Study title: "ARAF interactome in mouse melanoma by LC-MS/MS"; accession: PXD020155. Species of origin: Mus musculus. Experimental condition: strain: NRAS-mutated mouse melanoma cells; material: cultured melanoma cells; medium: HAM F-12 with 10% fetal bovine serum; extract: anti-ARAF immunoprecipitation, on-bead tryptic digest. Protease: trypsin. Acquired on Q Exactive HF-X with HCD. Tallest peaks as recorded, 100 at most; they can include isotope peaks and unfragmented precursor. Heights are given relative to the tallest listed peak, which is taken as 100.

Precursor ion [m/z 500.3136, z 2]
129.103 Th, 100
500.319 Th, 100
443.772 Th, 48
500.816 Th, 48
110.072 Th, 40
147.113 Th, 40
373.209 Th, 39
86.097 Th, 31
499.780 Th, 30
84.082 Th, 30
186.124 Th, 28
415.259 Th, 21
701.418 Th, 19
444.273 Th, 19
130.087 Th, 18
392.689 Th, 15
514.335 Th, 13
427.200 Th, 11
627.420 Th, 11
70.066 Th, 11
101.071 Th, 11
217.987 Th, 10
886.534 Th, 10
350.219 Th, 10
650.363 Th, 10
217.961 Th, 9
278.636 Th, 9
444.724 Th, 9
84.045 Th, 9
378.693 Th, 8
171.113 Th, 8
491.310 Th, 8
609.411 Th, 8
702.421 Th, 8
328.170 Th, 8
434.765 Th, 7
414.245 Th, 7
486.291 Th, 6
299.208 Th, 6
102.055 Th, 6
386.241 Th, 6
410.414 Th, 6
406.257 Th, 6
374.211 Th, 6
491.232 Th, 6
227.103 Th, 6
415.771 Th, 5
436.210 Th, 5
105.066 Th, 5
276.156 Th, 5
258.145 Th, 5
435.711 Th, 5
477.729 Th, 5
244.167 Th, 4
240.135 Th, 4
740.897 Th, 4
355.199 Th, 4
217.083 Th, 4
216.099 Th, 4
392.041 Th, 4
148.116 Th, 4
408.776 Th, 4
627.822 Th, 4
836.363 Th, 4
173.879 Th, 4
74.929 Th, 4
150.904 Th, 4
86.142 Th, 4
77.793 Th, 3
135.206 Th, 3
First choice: LGKSKLPEK
Match confidence: firm, 99%
Runners-up: none
Modifications: none
Precursor mass error: +0.2 ppm
Matched intensity: 56%
Bonds covered: 8 of 8
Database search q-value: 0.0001
From protein: Treacle protein (Tcof1, O08784)
Stretches of unproven order: none
Annotated peaks:
ion	m/z
y1	147.113
y2	276.156
y3	373.209
y4	486.291
y6	701.418
y7²⁺	415.259
y8	886.534
y8²⁺	443.772
b2	171.113
b3	299.208
b4	386.241
b5	514.335
b6	627.420
y1-H2O	129.103
y1-NH3	130.087
y2-H2O	258.145
y3-H2O	355.199
y7-H2O²⁺	406.257
y8-H2O²⁺	434.765
b6-H2O	609.411
prec-H2O²⁺	491.310
internal-GK	186.124
internal-PE	227.103
imm P	70.066
imm E-H2O	84.045
imm K-NH3	84.082
imm L/I	86.097
imm E	102.055
y1 13C	148.116
y3 13C	374.211
y8²⁺ 13C	444.273
y6 13C	702.421